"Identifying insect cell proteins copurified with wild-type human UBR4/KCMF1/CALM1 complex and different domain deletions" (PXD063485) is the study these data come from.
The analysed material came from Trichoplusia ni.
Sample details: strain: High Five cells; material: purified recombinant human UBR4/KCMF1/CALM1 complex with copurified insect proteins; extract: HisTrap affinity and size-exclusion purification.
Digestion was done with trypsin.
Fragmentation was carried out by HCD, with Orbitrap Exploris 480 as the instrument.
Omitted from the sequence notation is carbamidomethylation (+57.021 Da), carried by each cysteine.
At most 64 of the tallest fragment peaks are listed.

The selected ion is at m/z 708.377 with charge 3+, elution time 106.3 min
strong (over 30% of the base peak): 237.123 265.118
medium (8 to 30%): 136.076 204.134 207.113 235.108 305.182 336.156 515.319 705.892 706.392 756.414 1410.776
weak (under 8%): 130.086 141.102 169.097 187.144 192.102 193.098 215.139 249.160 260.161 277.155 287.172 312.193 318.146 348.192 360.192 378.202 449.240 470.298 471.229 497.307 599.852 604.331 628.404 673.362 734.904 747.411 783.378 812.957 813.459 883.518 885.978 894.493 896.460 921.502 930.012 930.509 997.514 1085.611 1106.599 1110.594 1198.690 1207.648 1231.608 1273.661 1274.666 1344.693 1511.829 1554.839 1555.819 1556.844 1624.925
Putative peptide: no reliable match
Measured neutral mass: 2122.109 Da